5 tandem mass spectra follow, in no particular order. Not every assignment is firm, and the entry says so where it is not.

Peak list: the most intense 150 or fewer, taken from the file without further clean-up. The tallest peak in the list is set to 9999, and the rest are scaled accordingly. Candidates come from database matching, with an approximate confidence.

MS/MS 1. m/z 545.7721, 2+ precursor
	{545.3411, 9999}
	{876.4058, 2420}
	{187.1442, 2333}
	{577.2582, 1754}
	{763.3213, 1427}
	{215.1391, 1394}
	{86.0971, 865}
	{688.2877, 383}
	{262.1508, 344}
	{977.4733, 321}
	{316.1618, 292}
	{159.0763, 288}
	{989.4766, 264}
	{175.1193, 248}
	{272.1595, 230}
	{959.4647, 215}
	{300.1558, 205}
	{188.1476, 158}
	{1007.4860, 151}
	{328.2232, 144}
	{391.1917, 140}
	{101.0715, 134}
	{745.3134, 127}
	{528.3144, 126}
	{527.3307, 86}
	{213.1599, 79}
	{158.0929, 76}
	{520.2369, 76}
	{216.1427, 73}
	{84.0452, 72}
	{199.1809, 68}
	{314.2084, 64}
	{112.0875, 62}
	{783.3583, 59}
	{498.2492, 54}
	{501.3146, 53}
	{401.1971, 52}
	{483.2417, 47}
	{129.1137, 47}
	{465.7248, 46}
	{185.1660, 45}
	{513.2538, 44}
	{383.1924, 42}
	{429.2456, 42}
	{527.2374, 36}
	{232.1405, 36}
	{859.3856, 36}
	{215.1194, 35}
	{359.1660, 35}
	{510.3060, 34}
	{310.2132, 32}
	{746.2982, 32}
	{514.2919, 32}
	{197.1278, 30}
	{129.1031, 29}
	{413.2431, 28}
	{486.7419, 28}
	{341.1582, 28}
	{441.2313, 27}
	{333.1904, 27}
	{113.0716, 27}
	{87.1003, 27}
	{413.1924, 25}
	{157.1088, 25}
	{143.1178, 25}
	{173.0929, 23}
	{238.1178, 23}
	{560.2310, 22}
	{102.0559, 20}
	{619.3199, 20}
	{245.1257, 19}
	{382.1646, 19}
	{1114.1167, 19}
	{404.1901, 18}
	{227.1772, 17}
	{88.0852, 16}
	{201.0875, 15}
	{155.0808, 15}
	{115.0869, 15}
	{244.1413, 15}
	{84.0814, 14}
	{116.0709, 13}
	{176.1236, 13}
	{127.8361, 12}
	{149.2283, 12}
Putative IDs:
1) LTADLDEASR (strong, 85%)
Modifications: none
Chemical formula: C44H75N13O19
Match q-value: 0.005
From protein: Tape measure protein (GUL26_25875, A0A6B1YD71)
Location: 8-17
Protein's organism: Pseudomonas aeruginosa
Fragment ions: 175.1193: y1, 262.1508: y2, 333.1904: y3, 577.2582: y5, 876.4058: y8, 215.1391: b2, 514.2919: b5, 157.1088: y1-H2O, 158.0929: y1-NH3, 244.1413: y2-H2O, 245.1257: y2-NH3, 316.1618: y3-NH3, 560.2310: y5-NH3, 859.3856: y8-NH3, 197.1278: b2-H2O, 383.1924: b4-H2O, 187.1442: a2, 155.0808: internal-TA-H2O, 159.0763: internal-AS, 173.0929: internal-TA, 201.0875: internal-EA, 300.1558: internal-ADL, 84.0452: imm E-H2O, 86.0971: imm L/I, 102.0559: imm E, 112.0875: imm R-NH3, 129.1137: imm R, 87.1003: imm L/I M+1, 176.1236: y1 M+1, 188.1476: a2 M+1, 216.1427: b2 M+1

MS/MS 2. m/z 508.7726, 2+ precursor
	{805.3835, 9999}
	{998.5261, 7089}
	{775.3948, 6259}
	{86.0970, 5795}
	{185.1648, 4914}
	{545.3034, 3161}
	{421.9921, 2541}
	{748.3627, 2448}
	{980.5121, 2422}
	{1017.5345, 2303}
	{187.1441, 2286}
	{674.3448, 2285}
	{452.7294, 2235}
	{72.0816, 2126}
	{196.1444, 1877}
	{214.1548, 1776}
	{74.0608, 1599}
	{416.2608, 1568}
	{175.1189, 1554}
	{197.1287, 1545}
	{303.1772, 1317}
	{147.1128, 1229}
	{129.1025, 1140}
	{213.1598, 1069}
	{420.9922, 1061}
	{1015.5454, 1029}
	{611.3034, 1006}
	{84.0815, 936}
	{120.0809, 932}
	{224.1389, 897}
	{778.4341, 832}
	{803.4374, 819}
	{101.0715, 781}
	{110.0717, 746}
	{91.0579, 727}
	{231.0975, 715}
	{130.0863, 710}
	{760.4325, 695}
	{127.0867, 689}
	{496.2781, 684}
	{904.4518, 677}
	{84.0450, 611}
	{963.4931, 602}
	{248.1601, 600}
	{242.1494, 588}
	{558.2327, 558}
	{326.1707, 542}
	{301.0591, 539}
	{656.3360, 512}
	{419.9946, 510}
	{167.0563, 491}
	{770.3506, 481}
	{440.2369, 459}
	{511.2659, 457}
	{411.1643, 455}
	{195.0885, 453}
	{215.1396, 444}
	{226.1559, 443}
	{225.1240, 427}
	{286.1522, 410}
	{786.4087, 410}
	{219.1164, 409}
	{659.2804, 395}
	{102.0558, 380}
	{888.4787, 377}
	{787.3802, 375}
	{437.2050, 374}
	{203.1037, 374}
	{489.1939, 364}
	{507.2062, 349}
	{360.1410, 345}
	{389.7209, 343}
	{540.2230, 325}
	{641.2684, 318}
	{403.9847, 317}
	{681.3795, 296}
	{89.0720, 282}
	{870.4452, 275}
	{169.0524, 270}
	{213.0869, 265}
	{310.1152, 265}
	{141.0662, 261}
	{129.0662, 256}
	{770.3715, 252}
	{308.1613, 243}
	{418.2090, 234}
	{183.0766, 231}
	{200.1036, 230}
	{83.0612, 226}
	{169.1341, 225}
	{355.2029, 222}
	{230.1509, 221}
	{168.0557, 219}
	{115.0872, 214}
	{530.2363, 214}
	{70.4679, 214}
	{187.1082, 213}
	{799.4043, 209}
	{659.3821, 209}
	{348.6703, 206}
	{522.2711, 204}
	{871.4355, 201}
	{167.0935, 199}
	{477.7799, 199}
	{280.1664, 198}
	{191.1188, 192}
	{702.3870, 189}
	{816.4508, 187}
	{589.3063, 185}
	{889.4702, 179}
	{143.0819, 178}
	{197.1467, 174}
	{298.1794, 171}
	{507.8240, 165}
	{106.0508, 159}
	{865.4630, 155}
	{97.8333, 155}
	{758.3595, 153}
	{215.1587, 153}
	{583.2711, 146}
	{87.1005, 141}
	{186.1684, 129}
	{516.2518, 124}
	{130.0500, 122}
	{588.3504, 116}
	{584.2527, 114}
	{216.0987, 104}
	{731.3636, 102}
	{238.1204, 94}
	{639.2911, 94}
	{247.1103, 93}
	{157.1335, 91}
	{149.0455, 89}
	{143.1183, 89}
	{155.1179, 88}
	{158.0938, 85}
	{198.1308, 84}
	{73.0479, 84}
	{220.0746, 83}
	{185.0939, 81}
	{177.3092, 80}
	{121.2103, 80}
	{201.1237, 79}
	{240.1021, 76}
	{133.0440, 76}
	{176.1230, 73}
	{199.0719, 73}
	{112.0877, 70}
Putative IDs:
1) QLTEEIQR (very strong, 99%)
Modifications: none
Chemical formula: C42H73N13O16
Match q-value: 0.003
From protein: Type IV pilus inner membrane component PilM (pilM, G3XD28)
Location: 227-234
Protein's organism: Pseudomonas aeruginosa
Fragment ions: 175.1189: y1, 303.1772: y2, 416.2608: y3, 545.3034: y4, 674.3448: y5, 775.3948: y6, 888.4787: y7, 242.1494: b2, 158.0938: y1-NH3, 286.1522: y2-NH3, 656.3360: y5-H2O, 758.3595: y6-NH3, 224.1389: b2-H2O, 225.1240: b2-NH3, 326.1707: b3-NH3, 583.2711: b5-H2O, 584.2527: b5-NH3, 101.0715: a1, 214.1548: a2, 360.1410: internal-TEE, 74.0608: imm T, 84.0450: imm E-H2O, 86.0970: imm L/I, 102.0558: imm E, 112.0877: imm R-NH3, 87.1005: imm L/I M+1, 176.1230: y1 M+1, 215.1587: a2 M+1

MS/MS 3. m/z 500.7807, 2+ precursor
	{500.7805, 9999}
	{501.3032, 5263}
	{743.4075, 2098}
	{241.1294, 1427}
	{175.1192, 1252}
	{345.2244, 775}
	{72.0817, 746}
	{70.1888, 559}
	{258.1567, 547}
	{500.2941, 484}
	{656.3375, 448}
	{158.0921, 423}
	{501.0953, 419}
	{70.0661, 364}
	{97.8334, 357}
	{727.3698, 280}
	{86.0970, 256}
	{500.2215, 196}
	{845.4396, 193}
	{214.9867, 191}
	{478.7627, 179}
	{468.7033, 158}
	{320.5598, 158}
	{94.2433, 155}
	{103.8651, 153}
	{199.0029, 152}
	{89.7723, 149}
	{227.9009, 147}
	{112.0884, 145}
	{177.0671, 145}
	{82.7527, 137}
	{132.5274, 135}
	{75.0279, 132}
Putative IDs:
1) TRPVSDAVR (moderate, 70%)
Fragment ions: 175.1192: y1, 345.2244: y3, 743.4075: y7, 258.1567: b2, 656.3375: b6, 727.3698: b7, 158.0921: y1-NH3, 241.1294: b2-NH3, 500.7805: parent 2+, 70.0661: imm P, 72.0817: imm V, 112.0884: imm R-NH3

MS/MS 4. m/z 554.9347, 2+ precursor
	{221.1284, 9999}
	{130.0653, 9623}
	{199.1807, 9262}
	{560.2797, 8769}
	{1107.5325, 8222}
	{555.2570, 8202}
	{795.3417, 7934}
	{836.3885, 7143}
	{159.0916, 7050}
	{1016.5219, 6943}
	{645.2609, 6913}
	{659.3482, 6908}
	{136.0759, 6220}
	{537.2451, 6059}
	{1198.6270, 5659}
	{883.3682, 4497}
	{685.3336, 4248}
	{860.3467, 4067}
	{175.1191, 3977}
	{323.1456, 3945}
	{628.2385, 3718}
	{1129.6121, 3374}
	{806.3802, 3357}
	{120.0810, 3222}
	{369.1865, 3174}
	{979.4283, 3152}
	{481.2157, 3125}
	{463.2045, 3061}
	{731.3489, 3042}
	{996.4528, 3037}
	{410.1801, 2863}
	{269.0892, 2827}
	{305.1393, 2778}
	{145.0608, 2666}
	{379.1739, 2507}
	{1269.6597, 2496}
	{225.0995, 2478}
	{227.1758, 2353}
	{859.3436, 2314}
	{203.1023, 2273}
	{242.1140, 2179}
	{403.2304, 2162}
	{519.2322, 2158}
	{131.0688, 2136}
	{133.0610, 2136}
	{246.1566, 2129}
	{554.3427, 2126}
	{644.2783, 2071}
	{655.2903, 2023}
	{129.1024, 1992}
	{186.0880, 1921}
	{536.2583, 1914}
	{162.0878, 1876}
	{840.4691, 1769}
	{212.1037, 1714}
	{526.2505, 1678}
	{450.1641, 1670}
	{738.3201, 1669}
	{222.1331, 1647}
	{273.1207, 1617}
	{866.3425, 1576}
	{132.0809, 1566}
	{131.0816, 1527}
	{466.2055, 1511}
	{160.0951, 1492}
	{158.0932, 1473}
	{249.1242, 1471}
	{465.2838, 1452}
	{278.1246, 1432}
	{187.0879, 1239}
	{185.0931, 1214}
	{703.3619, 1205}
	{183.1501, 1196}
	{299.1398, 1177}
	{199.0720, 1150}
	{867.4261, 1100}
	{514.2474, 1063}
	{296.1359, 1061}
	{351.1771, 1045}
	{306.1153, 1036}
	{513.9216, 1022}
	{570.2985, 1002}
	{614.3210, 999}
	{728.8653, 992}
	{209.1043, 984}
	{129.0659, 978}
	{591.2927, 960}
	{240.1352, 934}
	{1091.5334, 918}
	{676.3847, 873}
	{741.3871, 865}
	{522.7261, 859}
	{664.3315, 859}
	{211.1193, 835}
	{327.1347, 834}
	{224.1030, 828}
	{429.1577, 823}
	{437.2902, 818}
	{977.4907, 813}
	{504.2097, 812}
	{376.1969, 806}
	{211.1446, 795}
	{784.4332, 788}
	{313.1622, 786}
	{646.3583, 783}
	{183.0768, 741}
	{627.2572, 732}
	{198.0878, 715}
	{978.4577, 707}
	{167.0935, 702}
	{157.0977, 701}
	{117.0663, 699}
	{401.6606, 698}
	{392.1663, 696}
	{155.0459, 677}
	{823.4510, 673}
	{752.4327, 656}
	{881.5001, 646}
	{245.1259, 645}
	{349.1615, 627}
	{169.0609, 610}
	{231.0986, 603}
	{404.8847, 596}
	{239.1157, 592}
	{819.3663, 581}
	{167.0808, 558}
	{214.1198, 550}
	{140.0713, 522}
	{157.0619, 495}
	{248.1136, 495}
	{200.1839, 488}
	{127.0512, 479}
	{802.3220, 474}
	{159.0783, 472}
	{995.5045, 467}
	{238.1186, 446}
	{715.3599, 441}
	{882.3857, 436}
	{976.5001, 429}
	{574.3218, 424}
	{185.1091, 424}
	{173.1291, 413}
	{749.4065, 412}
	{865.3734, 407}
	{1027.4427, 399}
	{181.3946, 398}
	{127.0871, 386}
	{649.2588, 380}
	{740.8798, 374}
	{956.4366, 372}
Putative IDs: not identified

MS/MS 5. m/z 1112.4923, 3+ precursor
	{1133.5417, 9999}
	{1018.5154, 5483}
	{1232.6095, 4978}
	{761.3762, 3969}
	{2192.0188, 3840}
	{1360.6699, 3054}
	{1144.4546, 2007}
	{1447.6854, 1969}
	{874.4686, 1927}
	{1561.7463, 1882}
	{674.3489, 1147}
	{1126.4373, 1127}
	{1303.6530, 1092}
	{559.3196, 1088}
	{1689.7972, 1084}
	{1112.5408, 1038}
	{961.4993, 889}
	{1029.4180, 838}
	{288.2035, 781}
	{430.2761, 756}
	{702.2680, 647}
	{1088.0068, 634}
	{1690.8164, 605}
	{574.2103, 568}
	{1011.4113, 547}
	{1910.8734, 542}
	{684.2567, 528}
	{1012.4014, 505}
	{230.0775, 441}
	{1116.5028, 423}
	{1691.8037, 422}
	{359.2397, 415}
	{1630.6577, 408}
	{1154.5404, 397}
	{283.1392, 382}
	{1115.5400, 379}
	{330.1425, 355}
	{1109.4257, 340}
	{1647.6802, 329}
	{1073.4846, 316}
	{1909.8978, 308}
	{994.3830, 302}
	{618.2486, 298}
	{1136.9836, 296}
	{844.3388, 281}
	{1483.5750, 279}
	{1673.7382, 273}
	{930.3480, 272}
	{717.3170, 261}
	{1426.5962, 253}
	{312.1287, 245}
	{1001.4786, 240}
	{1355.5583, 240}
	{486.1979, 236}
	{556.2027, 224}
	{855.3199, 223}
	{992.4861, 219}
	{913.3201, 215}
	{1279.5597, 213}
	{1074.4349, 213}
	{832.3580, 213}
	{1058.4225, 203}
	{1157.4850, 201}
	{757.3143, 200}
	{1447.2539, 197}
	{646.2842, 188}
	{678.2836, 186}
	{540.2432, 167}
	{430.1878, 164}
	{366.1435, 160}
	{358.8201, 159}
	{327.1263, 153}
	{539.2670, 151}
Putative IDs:
1) GGDASGEGANGGVDPNAGYGANSGAVDGSLSDEAALR (very strong, 99%)
Modifications: none
Chemical formula: C133H207N43O58
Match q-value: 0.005
From protein: Peptidoglycan-associated lipoprotein (pal, Q9I4Z4)
Location: 26-62
Protein's organism: Pseudomonas aeruginosa
Fragment ions: 288.2035: y2, 359.2397: y3, 430.2761: y4, 559.3196: y5, 674.3489: y6, 761.3762: y7, 874.4686: y8, 961.4993: y9, 1018.5154: y10, 1133.5417: y11, 1232.6095: y12, 1303.6530: y13, 1360.6699: y14, 1447.6854: y15, 1561.7463: y16, 1689.7972: y18, 1909.8978: y20, 2192.0188: y23, 230.0775: b3, 574.2103: b7, 702.2680: b9, 930.3480: b12, 1029.4180: b13, 1144.4546: b14, 1355.5583: b16, 1426.5962: b17, 1001.4786: y10-NH3, 1115.5400: y11-H2O, 1116.5028: y11-NH3, 1088.0068: y23-NH3 2+, 556.2027: b7-H2O, 684.2567: b9-H2O, 855.3199: b11-H2O, 913.3201: b12-NH3, 1011.4113: b13-H2O, 1012.4014: b13-NH3, 1126.4373: b14-H2O, 283.1392: internal-PNA, 330.1425: internal-GANS

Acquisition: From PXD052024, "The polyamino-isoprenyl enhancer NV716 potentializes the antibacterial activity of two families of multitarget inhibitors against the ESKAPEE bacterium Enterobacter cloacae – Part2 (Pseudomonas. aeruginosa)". In terms of species, the sample is from Pseudomonas aeruginosa BWHPSA046. Digestion was done with trypsin. For these measurements the instrument was Q Exactive Plus. The peak lists were processed by MaxQuant, which moves fragments of known charge to their 1+ m/z.